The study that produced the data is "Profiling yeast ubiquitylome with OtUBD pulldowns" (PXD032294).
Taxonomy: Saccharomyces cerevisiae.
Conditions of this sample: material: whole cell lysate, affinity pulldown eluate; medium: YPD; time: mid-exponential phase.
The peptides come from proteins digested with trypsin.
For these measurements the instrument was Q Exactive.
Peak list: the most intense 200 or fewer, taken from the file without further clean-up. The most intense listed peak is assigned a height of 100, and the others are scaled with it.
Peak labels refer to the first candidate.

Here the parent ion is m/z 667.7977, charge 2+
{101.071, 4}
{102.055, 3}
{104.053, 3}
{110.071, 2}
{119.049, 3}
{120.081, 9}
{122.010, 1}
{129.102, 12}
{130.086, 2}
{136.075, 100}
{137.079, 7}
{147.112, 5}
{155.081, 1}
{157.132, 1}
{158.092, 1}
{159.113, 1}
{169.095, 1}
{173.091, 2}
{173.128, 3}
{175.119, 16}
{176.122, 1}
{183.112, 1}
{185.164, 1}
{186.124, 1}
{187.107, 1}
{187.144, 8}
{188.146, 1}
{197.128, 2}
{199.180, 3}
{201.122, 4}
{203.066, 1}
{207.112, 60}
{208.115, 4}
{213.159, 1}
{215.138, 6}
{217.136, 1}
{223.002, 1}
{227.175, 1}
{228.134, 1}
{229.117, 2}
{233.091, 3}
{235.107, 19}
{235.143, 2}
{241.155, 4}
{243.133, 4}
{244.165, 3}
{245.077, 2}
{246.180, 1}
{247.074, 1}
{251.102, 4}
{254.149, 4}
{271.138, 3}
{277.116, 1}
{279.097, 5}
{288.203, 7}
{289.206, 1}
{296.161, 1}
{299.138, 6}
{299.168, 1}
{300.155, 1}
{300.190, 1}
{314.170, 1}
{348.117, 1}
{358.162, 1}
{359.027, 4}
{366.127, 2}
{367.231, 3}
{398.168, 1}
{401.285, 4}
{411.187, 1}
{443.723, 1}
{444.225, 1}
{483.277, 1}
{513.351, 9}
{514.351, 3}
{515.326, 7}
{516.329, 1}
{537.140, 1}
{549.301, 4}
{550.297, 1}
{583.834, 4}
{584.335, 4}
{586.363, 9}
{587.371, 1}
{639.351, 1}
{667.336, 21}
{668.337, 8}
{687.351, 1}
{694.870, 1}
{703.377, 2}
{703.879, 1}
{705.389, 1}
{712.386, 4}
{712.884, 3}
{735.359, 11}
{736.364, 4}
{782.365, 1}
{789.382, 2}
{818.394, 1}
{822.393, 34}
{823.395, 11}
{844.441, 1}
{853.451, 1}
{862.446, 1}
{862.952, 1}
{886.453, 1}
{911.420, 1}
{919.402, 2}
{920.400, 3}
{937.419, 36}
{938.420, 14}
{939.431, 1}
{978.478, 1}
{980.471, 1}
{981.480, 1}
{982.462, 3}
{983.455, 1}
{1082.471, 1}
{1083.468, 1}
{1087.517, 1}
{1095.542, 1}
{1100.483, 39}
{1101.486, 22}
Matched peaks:
y1 +R: 175.119
y2 +L: 288.203
y3 +I: 401.285
y4 +N: 515.326
y5 +A: 586.363
y6 +C[Methylthio]: 735.359
y7 +S: 822.393
y8 +D: 937.419
y9 +Y: 1100.483
b2 +AY: 235.107
b3 +Y: 398.168
y1-NH3: 158.092
y8-H2O: 919.402
y8-NH3: 920.400
y9-H2O: 1082.471
a2: 207.112
int. IL-CO: 199.180
int. DS: 203.066
int. IL: 227.175
int. NI: 228.134
int. YD-CO: 251.102
int. YD: 279.097
int. ANI: 299.168
int. YDS-H2O: 348.117
int. YDS: 366.127
immonium Y: 136.075
immonium Y isotope: 137.079
y1 isotope: 176.122
a2 isotope: 208.115
y2 isotope: 289.206
y4 isotope: 516.329
y5 isotope: 587.371
y6 isotope: 736.364
y7 isotope: 823.395
y8 isotope: 938.420
y8 2nd isotope: 939.431
y9-H2O isotope: 1083.468
y9 isotope: 1101.486
Assignment: AYYDSC[Methylthio]ANILR [secure]
PTMs: methylthio (MMTS) blocking on C6; Formula: C57H87N15O18S2; Calculated mass: 1333.5795 Da; Error: +1.0 ppm; Bond coverage: 9 of 10; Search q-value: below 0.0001; Taxon: Saccharomyces cerevisiae; Measured neutral mass: 1333.581 Da